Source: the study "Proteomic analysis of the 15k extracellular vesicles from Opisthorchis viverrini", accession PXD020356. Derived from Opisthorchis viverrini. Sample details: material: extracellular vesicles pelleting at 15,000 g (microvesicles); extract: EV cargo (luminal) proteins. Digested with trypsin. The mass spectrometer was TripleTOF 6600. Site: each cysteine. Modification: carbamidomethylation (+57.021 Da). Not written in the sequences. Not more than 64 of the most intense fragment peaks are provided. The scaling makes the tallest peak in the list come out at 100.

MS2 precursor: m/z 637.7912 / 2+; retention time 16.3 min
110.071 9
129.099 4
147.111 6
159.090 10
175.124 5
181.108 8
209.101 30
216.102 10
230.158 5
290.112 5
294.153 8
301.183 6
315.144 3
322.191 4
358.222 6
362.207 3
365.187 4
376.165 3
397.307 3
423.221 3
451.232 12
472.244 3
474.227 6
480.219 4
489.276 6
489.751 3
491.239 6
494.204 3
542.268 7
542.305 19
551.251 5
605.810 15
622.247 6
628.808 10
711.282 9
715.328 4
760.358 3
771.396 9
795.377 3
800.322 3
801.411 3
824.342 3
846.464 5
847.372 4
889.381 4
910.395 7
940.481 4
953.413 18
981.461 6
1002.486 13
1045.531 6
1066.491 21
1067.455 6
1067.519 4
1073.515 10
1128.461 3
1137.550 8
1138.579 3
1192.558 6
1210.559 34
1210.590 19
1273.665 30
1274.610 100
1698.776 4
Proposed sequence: HALELCADAM[Oxidation]K
Reliability: fairly high
Modifications: oxidation on M10
Elemental formula: C52H87N15O18S2
Calculated mass: 1273.5795 Da
Share of listed intensity explained: 28%
Bond coverage: 10 of 10
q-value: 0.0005
Measured neutral mass: 1273.568 Da
Ion assignments:
imm. H: 110.071
y1: 147.111
a2: 181.108
b2: 209.101
y2: 294.153
b3: 322.191
y3: 365.187
b4: 451.232
y4: 480.219
y5: 551.251
y6: 711.282
b7: 795.377
b8: 910.395
y8: 953.413
b9: 981.461
y9: 1066.491
b10: 1128.461
y10: 1137.550